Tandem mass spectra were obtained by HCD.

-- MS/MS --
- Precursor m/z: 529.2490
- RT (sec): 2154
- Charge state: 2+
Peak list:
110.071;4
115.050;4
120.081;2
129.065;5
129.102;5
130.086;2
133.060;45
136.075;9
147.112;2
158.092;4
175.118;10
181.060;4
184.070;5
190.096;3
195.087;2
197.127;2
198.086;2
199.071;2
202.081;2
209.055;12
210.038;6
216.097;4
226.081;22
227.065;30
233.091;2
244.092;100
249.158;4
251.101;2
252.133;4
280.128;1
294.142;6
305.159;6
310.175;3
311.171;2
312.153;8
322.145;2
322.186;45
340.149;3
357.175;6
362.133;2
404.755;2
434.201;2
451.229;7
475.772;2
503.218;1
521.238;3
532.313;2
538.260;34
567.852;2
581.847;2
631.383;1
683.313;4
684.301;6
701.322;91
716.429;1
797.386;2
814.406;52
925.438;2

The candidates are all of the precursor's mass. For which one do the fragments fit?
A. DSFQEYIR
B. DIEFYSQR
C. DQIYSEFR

Answer: C
How many b and y ions match? 1 for A, 1 for B and 8 for C.

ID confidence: 99%
What each peak is:
120.081  immonium F
136.075  immonium Y
158.092  y1-NH3
175.118  y1
216.097  a2
226.081  b2-H2O
227.065  b2-NH3
233.091  int. YS-H2O
244.092  b2
251.101  int. YS
305.159  y2-NH3
322.186  y2
340.149  b3-NH3
357.175  b3
434.201  y3-NH3
451.229  y3
521.238  y4-NH3
538.260  y4
683.313  y5-H2O
684.301  y5-NH3
701.322  y5
797.386  y6-NH3
814.406  y6
925.438  y7-NH3